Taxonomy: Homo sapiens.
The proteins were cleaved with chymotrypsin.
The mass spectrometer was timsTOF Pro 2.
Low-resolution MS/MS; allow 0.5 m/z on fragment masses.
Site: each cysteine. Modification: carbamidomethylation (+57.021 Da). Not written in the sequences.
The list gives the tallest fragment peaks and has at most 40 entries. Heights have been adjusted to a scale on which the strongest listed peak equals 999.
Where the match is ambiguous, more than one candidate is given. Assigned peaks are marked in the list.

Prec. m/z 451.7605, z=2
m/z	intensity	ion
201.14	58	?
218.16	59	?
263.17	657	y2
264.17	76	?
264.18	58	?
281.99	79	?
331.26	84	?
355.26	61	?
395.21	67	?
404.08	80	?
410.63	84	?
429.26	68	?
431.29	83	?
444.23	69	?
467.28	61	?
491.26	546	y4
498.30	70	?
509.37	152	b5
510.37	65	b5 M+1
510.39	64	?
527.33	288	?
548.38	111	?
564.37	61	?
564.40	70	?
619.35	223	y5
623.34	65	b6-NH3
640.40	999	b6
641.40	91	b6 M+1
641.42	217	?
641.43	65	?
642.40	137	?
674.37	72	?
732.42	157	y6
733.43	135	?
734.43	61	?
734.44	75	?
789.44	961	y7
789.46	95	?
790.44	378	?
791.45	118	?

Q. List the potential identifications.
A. {"IGLKPMPF": 0.99}

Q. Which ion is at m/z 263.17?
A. m/z 263.17 corresponds to y2, i.e. the last 2 residues (PF), charge 1+.

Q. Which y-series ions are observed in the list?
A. y2, y4, y5, y6 and y7.